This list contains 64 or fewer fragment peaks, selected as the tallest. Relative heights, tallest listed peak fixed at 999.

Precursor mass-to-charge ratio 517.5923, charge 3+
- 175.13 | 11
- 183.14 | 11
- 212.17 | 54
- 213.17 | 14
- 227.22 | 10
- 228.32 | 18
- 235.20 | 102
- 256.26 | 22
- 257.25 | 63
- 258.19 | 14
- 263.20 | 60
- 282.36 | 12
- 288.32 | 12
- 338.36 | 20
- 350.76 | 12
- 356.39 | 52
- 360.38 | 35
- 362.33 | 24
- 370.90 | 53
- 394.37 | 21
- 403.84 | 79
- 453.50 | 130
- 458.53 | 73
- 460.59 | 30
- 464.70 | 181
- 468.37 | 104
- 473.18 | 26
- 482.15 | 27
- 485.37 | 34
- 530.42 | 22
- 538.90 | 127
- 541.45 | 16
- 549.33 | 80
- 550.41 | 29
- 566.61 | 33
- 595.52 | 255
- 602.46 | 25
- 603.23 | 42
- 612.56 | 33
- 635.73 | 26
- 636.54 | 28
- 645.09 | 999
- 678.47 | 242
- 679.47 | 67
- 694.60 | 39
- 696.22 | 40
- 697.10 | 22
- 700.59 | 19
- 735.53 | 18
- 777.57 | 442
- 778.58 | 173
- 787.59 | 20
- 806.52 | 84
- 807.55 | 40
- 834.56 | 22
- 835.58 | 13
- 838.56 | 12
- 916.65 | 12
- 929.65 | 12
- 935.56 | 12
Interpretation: YVVLC(+57.02)ESPQDK(+57.02)R (prob. 0.65); else YVVLC(+57.02)ESPQD(+57.02)KR (prob. 0.25)
Localization is not certain.
Precursor neutral mass: 1549.755 Da
Assignments, taking the likeliest candidate: 360.38 [y(2)], 603.23 [y(4)], 787.59 [y(6)], 394.37 [y(6)++], 595.52 [y(9)++], 645.09 [y(10)++], 694.60 [y(11)++], 263.20 [b(2)], 362.33 [b(3)], 235.20 [a(2)], 538.90 [y(8)++ or b(9)++]

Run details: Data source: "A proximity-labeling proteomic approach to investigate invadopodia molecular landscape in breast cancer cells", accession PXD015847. The sample comes from Homo sapiens. Conditions of this sample: strain: MDA-MB-231; material: cells; extract: avidin pulldown of biotinylated proteins. Enzyme used for proteolysis: trypsin. Acquisition was done on LTQ Orbitrap Velos. MS2 resolution: low (0.5 m/z tolerance).